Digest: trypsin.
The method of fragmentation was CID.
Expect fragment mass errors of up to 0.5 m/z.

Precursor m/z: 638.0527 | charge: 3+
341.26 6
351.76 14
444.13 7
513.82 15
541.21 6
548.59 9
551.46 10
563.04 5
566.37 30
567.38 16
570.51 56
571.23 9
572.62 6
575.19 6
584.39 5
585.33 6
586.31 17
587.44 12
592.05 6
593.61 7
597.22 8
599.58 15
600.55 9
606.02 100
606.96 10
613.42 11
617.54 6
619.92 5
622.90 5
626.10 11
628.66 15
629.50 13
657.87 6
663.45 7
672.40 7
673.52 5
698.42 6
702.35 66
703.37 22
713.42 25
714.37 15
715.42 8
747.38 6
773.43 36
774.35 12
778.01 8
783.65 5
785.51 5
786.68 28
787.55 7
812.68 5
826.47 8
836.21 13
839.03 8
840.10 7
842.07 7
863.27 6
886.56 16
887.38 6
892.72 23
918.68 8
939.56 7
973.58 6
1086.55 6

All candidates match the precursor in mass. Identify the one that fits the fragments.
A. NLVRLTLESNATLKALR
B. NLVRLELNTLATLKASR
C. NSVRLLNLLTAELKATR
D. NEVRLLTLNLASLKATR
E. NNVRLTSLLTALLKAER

A

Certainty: highly likely
Ion assignments: y3-H2O 341.26, b9 2+ 513.82, b10 2+ 570.51, y11-H2O 2+ 599.58, b11 2+ 606.02, b13 2+ 713.42, y8 886.56, y8 M+1 887.38, b8 939.56, y9 973.58